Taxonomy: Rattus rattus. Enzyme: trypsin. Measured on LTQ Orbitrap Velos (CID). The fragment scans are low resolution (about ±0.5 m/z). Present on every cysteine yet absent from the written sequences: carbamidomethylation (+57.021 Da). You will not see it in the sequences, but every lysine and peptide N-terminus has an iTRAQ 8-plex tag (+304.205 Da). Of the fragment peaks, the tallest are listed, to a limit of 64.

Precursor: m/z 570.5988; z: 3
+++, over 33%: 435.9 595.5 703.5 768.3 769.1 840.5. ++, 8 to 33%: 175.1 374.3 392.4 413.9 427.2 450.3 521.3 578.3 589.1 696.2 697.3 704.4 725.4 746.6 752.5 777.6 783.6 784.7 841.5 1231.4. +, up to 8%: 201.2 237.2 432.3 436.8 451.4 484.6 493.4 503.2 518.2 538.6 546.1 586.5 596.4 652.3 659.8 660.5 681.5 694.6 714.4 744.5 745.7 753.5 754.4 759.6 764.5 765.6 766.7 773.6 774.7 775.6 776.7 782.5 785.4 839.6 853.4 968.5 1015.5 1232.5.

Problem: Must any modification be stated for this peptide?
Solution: No, none to report.

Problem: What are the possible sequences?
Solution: SEGFDTYRCDR
Confidence in the match: confident, 99%
Also possible: none close

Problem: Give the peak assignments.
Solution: 175.1 is y1, 450.3 is y3, 435.9 is y6^2+, 595.5 is y9^2+, 659.8 is y10^2+, 392.4 is b1, 521.3 is b2, 578.3 is b3, 725.4 is b4, 840.5 is b5, 768.3 is b10^2+, 841.5 is b5 isotope

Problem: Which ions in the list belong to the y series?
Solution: y1, y3, y6, y9 and y10.

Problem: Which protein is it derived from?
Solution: Proliferating cell nuclear antigen (Pcna, P04961, Rattus norvegicus), residues 54 to 64.

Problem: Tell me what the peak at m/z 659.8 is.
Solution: The signal at m/z 659.8 is annotated y10^2+: the last 10 residues (EGFDTYRCDR), charge 2+.